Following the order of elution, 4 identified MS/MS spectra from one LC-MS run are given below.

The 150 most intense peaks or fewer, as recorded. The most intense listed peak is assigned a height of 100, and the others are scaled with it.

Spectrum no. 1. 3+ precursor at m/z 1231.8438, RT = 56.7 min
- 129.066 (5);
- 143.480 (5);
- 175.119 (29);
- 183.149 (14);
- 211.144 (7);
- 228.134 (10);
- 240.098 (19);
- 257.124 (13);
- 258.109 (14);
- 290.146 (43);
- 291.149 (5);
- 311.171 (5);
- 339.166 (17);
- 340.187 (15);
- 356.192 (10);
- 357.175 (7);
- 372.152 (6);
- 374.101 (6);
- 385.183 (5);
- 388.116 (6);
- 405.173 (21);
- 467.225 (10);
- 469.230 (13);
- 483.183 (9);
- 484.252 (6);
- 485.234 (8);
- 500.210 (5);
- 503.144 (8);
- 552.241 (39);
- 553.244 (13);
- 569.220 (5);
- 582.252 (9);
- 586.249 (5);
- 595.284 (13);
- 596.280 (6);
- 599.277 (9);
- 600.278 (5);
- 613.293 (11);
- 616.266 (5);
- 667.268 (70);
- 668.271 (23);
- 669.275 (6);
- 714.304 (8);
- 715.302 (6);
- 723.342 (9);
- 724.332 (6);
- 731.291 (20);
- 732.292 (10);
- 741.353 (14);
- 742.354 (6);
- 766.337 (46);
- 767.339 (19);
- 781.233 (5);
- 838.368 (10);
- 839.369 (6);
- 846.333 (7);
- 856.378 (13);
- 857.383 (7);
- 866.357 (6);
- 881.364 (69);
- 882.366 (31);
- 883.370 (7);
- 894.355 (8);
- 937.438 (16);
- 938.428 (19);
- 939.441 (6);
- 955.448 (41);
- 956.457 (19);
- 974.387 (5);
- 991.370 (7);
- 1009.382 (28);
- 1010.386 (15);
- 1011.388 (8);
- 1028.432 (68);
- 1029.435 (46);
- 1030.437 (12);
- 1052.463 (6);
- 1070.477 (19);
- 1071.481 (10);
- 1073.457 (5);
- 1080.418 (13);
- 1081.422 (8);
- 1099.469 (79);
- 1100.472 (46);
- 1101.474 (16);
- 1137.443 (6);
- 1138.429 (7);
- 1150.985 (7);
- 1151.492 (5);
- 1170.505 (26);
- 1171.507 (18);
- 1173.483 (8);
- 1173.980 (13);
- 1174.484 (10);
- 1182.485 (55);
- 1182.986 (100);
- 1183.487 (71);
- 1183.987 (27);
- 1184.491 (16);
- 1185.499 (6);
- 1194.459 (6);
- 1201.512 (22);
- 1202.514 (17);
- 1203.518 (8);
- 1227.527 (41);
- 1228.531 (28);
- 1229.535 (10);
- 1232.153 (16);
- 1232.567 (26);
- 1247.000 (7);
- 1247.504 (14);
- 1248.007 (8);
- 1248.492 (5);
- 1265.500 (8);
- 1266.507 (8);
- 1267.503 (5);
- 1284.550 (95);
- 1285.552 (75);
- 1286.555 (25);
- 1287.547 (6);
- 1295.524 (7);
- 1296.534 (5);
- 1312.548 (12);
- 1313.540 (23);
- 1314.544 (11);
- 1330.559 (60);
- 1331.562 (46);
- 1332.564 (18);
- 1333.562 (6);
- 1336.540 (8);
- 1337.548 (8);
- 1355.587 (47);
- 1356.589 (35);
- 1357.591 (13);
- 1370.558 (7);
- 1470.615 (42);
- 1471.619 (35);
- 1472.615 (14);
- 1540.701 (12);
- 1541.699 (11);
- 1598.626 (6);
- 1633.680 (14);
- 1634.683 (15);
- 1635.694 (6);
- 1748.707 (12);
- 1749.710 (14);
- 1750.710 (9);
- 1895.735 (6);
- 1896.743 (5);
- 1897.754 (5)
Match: EQVQQQDVDMEPIEEM[Oxidation]DYDAGGAAFDVDFDDR (prob. 99%)
Peak annotations:
- 129.066: AG internal
- 175.119: y1
- 183.149: PI-CO internal
- 211.144: PI internal
- 228.134: QV internal
- 240.098: b2-H2O
- 257.124: QQ internal
- 258.109: b2
- 290.146: y2
- 291.149: y2 13C
- 339.166: b3-H2O
- 340.187: EPI internal
- 356.192: QVQ internal
- 357.175: b3
- 372.152: QQD internal
- 385.183: QQQ internal
- 405.173: y3
- 467.225: b4-H2O
- 469.230: EPIE internal
- 484.252: QVQQ internal
- 485.234: b4
- 500.210: QQQD internal
- 552.241: y4
- 553.244: y4 13C
- 595.284: b5-H2O
- 613.293: b5
- 616.266: PIEEM[Oxidation] internal
- 667.268: y5
- 668.271: y5 13C
- 669.275: y5 13C2
- 723.342: b6-H2O
- 724.332: b6-NH3
- 731.291: PIEEM[Oxidation]D internal
- 732.292: PIEEM[Oxidation]D internal 13C
- 741.353: b6
- 742.354: b6 13C
- 766.337: y6
- 767.339: y6 13C
- 838.368: b7-H2O
- 839.369: b7-H2O 13C
- 856.378: b7
- 857.383: b7 13C
- 881.364: y7
- 882.366: y7 13C
- 883.370: y7 13C2
- 937.438: b8-H2O
- 938.428: b8-NH3
- 955.448: b8
- 956.457: b8 13C
- 1028.432: y8
- 1029.435: y8 13C
- 1030.437: y8 13C2
- 1052.463: b9-H2O
- 1070.477: b9
- 1071.481: b9 13C
- 1099.469: y9
- 1100.472: y9 13C
- 1101.474: y9 13C2
- 1170.505: y10
- 1171.507: y10 13C
- 1173.483: y21-H2O 2+
- 1173.980: y21-NH3 2+
- 1174.484: y21-NH3 2+ 13C
- 1182.485: y21 2+
- 1182.986: y21 2+ 13C
- 1183.487: y21 2+ 13C2
- 1183.987: y21 2+ 13C3
- 1201.512: b10
- 1202.514: b10 13C
- 1203.518: b10 13C2
- 1227.527: y11
- 1228.531: y11 13C
- 1229.535: y11 13C2
- 1247.000: y22 2+
- 1247.504: y22 2+ 13C
- 1248.007: y22 2+ 13C2
- 1284.550: y12
- 1285.552: y12 13C
- 1286.555: y12 13C2
- 1287.547: y12 13C3
- 1313.540: b11-NH3
- 1314.544: b11-NH3 13C
- 1330.559: b11
- 1331.562: b11 13C
- 1332.564: b11 13C2
- 1333.562: b11 13C3
- 1355.587: y13
- 1356.589: y13 13C
- 1357.591: y13 13C2
- 1470.615: y14
- 1471.619: y14 13C
- 1472.615: y14 13C2
- 1540.701: b13
- 1541.699: b13 13C
- 1633.680: y15
- 1634.683: y15 13C
- 1635.694: y15 13C2
- 1748.707: y16
- 1749.710: y16 13C
- 1750.710: y16 13C2
- 1895.735: y17
- 1896.743: y17 13C
- 1897.754: y17 13C2

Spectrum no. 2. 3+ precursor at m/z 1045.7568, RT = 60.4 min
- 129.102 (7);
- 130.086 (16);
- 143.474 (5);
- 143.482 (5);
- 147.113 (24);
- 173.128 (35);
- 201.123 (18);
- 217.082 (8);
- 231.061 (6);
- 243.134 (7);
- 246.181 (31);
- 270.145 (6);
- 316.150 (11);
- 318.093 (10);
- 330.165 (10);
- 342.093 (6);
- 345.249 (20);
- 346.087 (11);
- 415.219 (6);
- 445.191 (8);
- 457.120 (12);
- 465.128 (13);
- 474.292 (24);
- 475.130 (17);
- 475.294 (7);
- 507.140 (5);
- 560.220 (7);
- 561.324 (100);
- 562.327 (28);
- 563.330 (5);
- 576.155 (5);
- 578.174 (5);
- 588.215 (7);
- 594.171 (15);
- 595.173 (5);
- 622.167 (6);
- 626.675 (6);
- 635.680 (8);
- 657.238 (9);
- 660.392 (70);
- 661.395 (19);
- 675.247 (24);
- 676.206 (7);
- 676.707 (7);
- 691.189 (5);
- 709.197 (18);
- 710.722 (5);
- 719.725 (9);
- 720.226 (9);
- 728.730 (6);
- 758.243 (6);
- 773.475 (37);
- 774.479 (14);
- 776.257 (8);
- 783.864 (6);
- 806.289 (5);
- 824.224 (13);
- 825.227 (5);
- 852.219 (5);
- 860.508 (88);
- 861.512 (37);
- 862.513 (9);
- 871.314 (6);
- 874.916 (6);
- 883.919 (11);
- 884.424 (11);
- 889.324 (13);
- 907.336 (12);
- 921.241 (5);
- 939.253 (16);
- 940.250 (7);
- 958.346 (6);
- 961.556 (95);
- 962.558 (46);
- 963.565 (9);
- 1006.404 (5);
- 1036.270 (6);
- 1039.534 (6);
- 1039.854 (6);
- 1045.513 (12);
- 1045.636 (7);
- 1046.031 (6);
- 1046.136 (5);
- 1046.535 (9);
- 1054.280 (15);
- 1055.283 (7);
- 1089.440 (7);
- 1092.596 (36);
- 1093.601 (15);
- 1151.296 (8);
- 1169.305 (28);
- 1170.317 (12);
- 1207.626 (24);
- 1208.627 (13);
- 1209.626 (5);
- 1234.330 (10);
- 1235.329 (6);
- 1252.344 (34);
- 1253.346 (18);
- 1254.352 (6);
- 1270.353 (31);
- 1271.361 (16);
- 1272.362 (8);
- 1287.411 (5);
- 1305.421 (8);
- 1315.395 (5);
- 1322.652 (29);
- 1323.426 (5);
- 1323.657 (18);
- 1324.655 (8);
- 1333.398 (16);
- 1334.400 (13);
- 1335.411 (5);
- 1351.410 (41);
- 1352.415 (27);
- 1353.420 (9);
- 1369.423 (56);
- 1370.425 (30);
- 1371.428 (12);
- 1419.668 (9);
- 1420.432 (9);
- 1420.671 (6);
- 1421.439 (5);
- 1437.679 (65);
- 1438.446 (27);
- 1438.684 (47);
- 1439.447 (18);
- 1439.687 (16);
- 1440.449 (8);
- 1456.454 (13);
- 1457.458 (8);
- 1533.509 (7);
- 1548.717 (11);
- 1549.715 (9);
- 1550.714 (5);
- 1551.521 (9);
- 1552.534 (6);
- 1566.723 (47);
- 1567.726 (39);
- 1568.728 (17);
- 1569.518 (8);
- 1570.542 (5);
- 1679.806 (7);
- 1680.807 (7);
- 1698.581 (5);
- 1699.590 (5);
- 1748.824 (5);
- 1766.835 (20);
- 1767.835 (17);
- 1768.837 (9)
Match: SDDM[Oxidation]EDDDDDTVSLEDDDMTSLVSEVVK (prob. 99%)
Peak annotations:
- 129.102: y1-H2O
- 130.086: y1-NH3
- 147.113: y1
- 173.128: y3 2+
- 201.123: TV internal
- 217.082: DT internal
- 231.061: DD internal
- 243.134: LE internal
- 246.181: y2
- 316.150: DTV internal
- 318.093: b3
- 330.165: SLE internal
- 345.249: y3
- 346.087: DDD internal
- 415.219: VSEV internal
- 445.191: SLED internal
- 465.128: b4
- 474.292: y4
- 475.130: EDDD internal
- 475.294: y4 13C
- 507.140: DDM[Oxidation]E internal
- 561.324: y5
- 562.327: y5 13C
- 563.330: y5 13C2
- 576.155: b5-H2O
- 594.171: b5
- 595.173: b5 13C
- 660.392: y6
- 661.395: y6 13C
- 691.189: b6-H2O
- 709.197: b6
- 773.475: y7
- 774.479: y7 13C
- 783.864: y14 2+
- 824.224: b7
- 825.227: b7 13C
- 860.508: y8
- 861.512: y8 13C
- 862.513: y8 13C2
- 874.916: y16-H2O 2+
- 883.919: y16 2+
- 884.424: y16 2+ 13C
- 921.241: b8-H2O
- 939.253: b8
- 940.250: b8 13C
- 961.556: y9
- 962.558: y9 13C
- 963.565: y9 13C2
- 1036.270: b9-H2O
- 1054.280: b9
- 1055.283: b9 13C
- 1092.596: y10
- 1093.601: y10 13C
- 1151.296: b10-H2O
- 1169.305: b10
- 1170.317: b10 13C
- 1207.626: y11
- 1208.627: y11 13C
- 1209.626: y11 13C2
- 1252.344: b11-H2O
- 1253.346: b11-H2O 13C
- 1254.352: b11-H2O 13C2
- 1270.353: b11
- 1271.361: b11 13C
- 1272.362: b11 13C2
- 1305.421: b12-CH4SO
- 1322.652: y12
- 1323.657: y12 13C
- 1324.655: y12 13C2
- 1351.410: b12-H2O
- 1352.415: b12-H2O 13C
- 1353.420: b12-H2O 13C2
- 1369.423: b12
- 1370.425: b12 13C
- 1371.428: b12 13C2
- 1419.668: y13-H2O
- 1420.671: y13-H2O 13C
- 1437.679: y13
- 1438.446: b13-H2O
- 1438.684: y13 13C
- 1439.447: b13-H2O 13C
- 1439.687: y13 13C2
- 1440.449: b13-H2O 13C2
- 1456.454: b13
- 1457.458: b13 13C
- 1548.717: y14-H2O
- 1549.715: y14-H2O 13C
- 1550.714: y14-H2O 13C2
- 1551.521: b14-H2O
- 1552.534: b14-H2O 13C
- 1566.723: y14
- 1567.726: y14 13C
- 1568.728: y14 13C2
- 1679.806: y15
- 1680.807: y15 13C
- 1698.581: b15
- 1699.590: b15 13C
- 1748.824: y16-H2O
- 1766.835: y16
- 1767.835: y16 13C
- 1768.837: y16 13C2

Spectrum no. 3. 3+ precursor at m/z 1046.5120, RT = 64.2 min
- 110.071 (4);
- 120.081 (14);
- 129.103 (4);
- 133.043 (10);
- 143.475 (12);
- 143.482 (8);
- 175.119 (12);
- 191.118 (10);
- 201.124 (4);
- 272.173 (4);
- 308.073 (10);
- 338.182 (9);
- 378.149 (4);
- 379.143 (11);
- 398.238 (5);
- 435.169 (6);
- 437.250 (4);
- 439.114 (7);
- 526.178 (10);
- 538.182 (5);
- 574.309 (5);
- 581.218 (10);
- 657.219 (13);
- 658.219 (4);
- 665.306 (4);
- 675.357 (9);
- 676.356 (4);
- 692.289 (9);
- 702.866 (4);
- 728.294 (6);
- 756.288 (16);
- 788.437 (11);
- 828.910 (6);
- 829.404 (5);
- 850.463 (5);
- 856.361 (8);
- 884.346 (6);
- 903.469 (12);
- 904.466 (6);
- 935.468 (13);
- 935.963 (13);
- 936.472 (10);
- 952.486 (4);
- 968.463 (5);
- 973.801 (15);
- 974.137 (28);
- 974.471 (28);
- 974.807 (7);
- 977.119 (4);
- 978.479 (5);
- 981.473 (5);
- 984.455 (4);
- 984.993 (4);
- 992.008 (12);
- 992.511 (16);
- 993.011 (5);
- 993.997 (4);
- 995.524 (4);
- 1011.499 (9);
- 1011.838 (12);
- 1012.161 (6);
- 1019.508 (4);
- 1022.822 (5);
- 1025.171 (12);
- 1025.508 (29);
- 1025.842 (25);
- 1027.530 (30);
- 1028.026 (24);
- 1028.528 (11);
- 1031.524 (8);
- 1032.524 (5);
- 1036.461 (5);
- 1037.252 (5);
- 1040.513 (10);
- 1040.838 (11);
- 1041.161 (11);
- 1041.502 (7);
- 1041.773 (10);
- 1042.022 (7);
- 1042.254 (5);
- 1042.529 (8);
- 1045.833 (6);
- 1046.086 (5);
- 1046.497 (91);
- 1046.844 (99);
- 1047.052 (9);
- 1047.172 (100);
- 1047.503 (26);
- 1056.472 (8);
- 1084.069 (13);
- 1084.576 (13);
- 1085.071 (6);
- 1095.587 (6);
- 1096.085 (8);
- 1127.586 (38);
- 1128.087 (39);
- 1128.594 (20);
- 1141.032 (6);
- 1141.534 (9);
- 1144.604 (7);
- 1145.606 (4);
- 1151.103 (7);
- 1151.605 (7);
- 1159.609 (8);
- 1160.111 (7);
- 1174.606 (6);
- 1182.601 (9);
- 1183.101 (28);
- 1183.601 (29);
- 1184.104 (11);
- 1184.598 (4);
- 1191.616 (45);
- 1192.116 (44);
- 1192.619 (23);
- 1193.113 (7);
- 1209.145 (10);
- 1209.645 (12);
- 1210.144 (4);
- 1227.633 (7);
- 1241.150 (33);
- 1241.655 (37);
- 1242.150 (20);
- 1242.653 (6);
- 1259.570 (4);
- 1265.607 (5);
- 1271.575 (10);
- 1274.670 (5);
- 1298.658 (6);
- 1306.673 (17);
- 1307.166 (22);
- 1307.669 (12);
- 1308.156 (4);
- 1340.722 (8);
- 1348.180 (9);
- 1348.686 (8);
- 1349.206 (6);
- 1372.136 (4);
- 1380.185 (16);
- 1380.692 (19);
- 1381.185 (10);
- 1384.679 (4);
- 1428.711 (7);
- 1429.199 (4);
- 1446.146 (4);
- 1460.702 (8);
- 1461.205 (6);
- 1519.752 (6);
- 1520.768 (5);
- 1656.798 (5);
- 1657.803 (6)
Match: AFC[Carbamidomethyl]M[Oxidation]MVQSLAINVHDLM[Oxidation]LQDITHVYR (prob. 90%)
Peak annotations:
- 110.071: Imm-H
- 120.081: Imm-F
- 133.043: Imm-C(cam)
- 175.119: y1
- 191.118: a2
- 201.124: SL internal
- 308.073: C[Carbamidomethyl]M[Oxidation] internal
- 338.182: y2
- 378.149: M[Oxidation]MV internal
- 379.143: b3
- 398.238: AINV internal
- 437.250: y3
- 439.114: C[Carbamidomethyl]M[Oxidation]M internal
- 526.178: b4
- 538.182: C[Carbamidomethyl]M[Oxidation]MV internal
- 574.309: y4
- 657.219: b5
- 658.219: b5 13C
- 675.357: y5
- 676.356: y5 13C
- 692.289: b6-CH4SO
- 702.866: y11 2+
- 728.294: a6
- 756.288: b6
- 788.437: y6
- 828.910: y13 2+
- 829.404: y13 2+ 13C
- 884.346: b7
- 903.469: y7
- 904.466: y7 13C
- 935.468: y15 2+
- 935.963: y15 2+ 13C
- 936.472: y15 2+ 13C2
- 973.801: y24 3+
- 974.137: y24 3+ 13C
- 974.471: y24 3+ 13C2
- 974.807: y24 3+ 13C3
- 992.008: y16 2+
- 992.511: y16 2+ 13C
- 993.011: y16 2+ 13C2
- 995.524: y17-CH4SO 2+
- 1022.822: y25 3+
- 1025.171: p-CH4SO 3+
- 1025.508: p-CH4SO 3+ 13C
- 1025.842: p-CH4SO 3+ 13C2
- 1027.530: y17 2+
- 1028.026: y17 2+ 13C
- 1028.528: y17 2+ 13C2
- 1031.524: y8
- 1032.524: y8 13C
- 1084.069: y18 2+
- 1084.576: y18 2+ 13C
- 1085.071: y18 2+ 13C2
- 1095.587: y19-CH4SO 2+
- 1096.085: y19-CH4SO 2+ 13C
- 1127.586: y19 2+
- 1128.087: y19 2+ 13C
- 1128.594: y19 2+ 13C2
- 1144.604: y9
- 1145.606: y9 13C
- 1159.609: y20-CH4SO 2+
- 1160.111: y20-CH4SO 2+ 13C
- 1182.601: y20-H2O 2+
- 1183.101: y20-NH3 2+
- 1183.601: y20-NH3 2+ 13C
- 1184.104: y20-NH3 2+ 13C2
- 1184.598: y20-NH3 2+ 13C3
- 1191.616: y20 2+
- 1192.116: y20 2+ 13C
- 1192.619: y20 2+ 13C2
- 1193.113: y20 2+ 13C3
- 1209.145: y21-CH4SO 2+
- 1209.645: y21-CH4SO 2+ 13C
- 1210.144: y21-CH4SO 2+ 13C2
- 1241.150: y21 2+
- 1241.655: y21 2+ 13C
- 1242.150: y21 2+ 13C2
- 1242.653: y21 2+ 13C3
- 1274.670: y22-CH4SO 2+
- 1306.673: y22 2+
- 1307.166: y22 2+ 13C
- 1307.669: y22 2+ 13C2
- 1340.722: y11-CH4SO
- 1348.180: y23-CH4SO 2+
- 1348.686: y23-CH4SO 2+ 13C
- 1380.185: y23 2+
- 1380.692: y23 2+ 13C
- 1381.185: y23 2+ 13C2
- 1519.752: y12
- 1520.768: y12 13C

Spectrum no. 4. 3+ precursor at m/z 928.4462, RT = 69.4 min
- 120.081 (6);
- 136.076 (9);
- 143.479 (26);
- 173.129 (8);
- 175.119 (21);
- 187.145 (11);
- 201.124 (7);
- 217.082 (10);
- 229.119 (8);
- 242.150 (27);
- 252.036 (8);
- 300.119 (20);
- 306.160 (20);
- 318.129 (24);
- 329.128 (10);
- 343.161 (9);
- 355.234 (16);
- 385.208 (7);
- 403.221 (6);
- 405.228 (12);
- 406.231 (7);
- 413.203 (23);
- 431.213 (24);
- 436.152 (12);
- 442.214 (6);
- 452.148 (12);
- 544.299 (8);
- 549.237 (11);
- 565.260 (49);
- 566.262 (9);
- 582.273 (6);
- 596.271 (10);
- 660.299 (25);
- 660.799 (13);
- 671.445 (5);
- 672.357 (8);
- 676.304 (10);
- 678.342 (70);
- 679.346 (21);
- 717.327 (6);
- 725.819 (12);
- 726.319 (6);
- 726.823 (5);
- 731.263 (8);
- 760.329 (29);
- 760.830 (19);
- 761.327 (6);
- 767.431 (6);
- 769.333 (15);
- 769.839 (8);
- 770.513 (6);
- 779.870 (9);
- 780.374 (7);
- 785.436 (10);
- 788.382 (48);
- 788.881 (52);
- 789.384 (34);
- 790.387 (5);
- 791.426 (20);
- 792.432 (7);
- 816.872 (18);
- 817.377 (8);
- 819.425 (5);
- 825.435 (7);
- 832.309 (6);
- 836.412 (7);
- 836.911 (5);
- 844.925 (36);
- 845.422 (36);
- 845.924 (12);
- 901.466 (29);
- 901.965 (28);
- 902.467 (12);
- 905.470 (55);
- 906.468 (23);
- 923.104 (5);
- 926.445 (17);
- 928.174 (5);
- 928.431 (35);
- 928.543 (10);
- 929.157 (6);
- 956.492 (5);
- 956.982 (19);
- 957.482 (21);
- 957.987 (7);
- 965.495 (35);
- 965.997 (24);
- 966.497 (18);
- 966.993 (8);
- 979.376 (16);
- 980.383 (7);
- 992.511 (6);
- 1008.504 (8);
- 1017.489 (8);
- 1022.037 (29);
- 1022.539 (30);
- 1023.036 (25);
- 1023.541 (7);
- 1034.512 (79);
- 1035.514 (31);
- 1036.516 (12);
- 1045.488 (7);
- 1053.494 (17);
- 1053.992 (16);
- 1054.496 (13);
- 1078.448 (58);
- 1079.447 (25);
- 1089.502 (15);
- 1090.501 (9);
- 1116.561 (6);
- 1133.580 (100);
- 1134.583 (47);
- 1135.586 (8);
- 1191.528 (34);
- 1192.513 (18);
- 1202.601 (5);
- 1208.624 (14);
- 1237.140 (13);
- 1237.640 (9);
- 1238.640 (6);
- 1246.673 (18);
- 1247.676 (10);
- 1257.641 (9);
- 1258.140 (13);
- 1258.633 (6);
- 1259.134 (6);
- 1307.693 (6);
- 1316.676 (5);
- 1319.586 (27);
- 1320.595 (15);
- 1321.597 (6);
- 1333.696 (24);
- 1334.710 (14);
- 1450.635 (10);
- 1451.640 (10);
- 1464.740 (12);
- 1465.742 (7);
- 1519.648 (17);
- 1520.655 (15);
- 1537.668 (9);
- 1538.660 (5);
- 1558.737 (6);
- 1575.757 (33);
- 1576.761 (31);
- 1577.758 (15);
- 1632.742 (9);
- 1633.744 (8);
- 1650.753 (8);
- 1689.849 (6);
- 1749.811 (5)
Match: ADYEDHTFVLQMSIVENIIC[Carbamidomethyl]VMR (prob. 99%)
Peak annotations:
- 120.081: Imm-F
- 136.076: Imm-Y
- 173.129: SI-CO internal
- 175.119: y1
- 201.124: SI internal
- 229.119: VE internal
- 242.150: LQ internal
- 306.160: y2
- 343.161: VEN internal
- 405.228: y3
- 406.231: y3 13C
- 565.260: y4
- 566.262: y4 13C
- 596.271: b10 2+
- 660.299: b11 2+
- 660.799: b11 2+ 13C
- 678.342: y5
- 679.346: y5 13C
- 725.819: b12 2+
- 726.319: b12 2+ 13C
- 726.823: b12 2+ 13C2
- 731.263: b6
- 760.329: b13-H2O 2+
- 760.830: b13-H2O 2+ 13C
- 761.327: b13-H2O 2+ 13C2
- 769.333: b13 2+
- 769.839: b13 2+ 13C
- 788.382: y13-NH3 2+
- 788.881: y13-NH3 2+ 13C
- 789.384: y13-NH3 2+ 13C2
- 791.426: y6
- 792.432: y6 13C
- 816.872: b14-H2O 2+
- 817.377: b14-H2O 2+ 13C
- 832.309: b7
- 844.925: y14-NH3 2+
- 845.422: y14-NH3 2+ 13C
- 845.924: y14-NH3 2+ 13C2
- 905.470: y7
- 906.468: y7 13C
- 979.376: b8
- 980.383: b8 13C
- 1017.489: y8-NH3
- 1034.512: y8
- 1035.514: y8 13C
- 1036.516: y8 13C2
- 1053.494: b18 2+
- 1053.992: b18 2+ 13C
- 1054.496: b18 2+ 13C2
- 1078.448: b9
- 1079.447: b9 13C
- 1116.561: y9-NH3
- 1133.580: y9
- 1134.583: y9 13C
- 1135.586: y9 13C2
- 1191.528: b10
- 1246.673: y10
- 1247.676: y10 13C
- 1316.676: y11-NH3
- 1319.586: b11
- 1320.595: b11 13C
- 1321.597: b11 13C2
- 1333.696: y11
- 1334.710: y11 13C
- 1450.635: b12
- 1451.640: b12 13C
- 1464.740: y12
- 1465.742: y12 13C
- 1519.648: b13-H2O
- 1520.655: b13-H2O 13C
- 1537.668: b13
- 1538.660: b13 13C
- 1575.757: y13-NH3
- 1576.761: y13-NH3 13C
- 1577.758: y13-NH3 13C2
- 1632.742: b14-H2O
- 1633.744: b14-H2O 13C
- 1650.753: b14
- 1749.811: b15

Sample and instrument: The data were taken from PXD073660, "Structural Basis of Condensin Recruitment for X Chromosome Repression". Sample species: Caenorhabditis elegans. The peptides result from digestion with trypsin. Instrument used: Orbitrap Ascend.